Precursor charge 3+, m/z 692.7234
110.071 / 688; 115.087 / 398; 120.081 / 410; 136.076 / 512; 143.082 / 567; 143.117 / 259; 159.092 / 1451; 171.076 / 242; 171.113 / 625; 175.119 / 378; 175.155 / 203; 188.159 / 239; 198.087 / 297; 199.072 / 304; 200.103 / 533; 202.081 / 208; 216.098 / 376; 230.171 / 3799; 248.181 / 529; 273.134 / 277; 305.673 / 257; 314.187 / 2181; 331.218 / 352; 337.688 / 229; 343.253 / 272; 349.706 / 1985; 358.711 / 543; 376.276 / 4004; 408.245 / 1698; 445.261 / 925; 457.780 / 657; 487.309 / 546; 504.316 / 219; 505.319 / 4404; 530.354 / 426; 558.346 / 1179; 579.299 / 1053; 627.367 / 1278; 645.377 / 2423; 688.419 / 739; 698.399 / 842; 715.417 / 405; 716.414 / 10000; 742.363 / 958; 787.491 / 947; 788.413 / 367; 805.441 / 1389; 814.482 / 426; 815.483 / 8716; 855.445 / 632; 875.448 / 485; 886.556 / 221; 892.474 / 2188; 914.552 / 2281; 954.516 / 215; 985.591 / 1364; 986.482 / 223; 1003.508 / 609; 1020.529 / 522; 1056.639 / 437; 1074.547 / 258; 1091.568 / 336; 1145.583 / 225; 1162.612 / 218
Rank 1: (tmt)-TNLSAVVAAQSNWEK(tmt) (0.99)
Mods: a TMT 6/10/11-plex tag on the N-terminus and a TMT 6/10/11-plex tag on K15; Molecular formula: C86[13C]8H152N22[15N]2O28; Theoretical neutral mass: 2075.1417 Da; Precursor error: +3.2 ppm; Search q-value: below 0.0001; Organism: Homo sapiens
Ion assignments: 115.087 int(AA-CO); 143.082 int(AA); 143.117 int(AV-CO); 159.092 immonium W; 171.113 int(AV); 198.087 int(QS-H2O); 200.103 int(AQ); 202.081 int(SN); 216.098 int(QS); 230.171 tag ion; 331.218 b1; 337.688 y3-NH3²⁺; 376.276 y1; 445.261 b2; 487.309 y2-H2O; 505.319 y2; 530.354 a3; 558.346 b3; 627.367 b4-H2O; 645.377 b4; 688.419 a5; 698.399 b5-H2O; 716.414 b5; 787.491 a6; 788.413 y4-NH3; 805.441 y4; 815.483 b6; 875.448 y5-NH3; 886.556 a7; 892.474 y5; 914.552 b7; 985.591 b8; 1003.508 y6-NH3; 1020.529 y6; 1074.547 y7-NH3; 1091.568 y7; 1145.583 y8-NH3; 1162.612 y8

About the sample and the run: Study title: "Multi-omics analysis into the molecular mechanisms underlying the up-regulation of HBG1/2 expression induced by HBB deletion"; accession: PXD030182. The biological material was derived from Homo sapiens. Experimental condition: strain: HUDEP2; material: cells; mixed conditions: wild type and HBB knockout. Proteolytic enzyme: trypsin. Measured on LTQ Orbitrap (HCD).